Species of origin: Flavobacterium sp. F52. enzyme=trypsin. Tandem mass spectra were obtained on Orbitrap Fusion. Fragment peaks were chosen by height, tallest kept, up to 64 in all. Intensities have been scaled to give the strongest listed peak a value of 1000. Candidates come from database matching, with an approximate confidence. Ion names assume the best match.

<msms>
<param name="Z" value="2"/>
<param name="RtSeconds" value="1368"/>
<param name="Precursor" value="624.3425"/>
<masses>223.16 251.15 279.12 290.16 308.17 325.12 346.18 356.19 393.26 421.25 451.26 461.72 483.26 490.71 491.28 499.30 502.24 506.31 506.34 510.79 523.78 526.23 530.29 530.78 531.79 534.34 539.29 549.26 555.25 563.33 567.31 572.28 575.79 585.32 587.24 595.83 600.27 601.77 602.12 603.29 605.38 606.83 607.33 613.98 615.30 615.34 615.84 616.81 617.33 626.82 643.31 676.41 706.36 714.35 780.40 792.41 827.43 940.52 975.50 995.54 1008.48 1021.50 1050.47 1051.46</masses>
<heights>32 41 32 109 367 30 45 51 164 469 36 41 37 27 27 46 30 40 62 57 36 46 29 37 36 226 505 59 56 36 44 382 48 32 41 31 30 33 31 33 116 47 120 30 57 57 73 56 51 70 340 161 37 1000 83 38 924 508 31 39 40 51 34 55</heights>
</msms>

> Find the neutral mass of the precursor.
1246.670 Da = 2 × (m/z − 1.00728).

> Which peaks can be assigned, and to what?
290.16 is b3-H2O; 308.17 is b3; 346.18 is y3; 393.26 is a4; 421.25 is b4; 506.34 is a5; 530.29 is y10-H2O 2+; 530.78 is y10-NH3 2+; 534.34 is b5; 539.29 is y10 2+; 555.25 is y5-NH3; 572.28 is y5; 595.83 is y11 2+; 605.38 is b6; 615.34 is parent-H2O 2+; 615.84 is parent-NH3 2+; 643.31 is y6; 676.41 is b7; 714.35 is y7; 827.43 is y8; 940.52 is y9

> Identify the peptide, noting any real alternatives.
GIHLIAAPEGNR
Reliability: 0.99
Other possibilities: none

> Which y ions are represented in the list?
y3, y5, y6, y7, y8, y9, y10 and y11.

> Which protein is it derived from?
Hydroxyacid dehydrogenase (BWK62_00160, A0A246GE64, Flavobacterium columnare), residues 91 to 102; it is shared, with other genes numbering 4.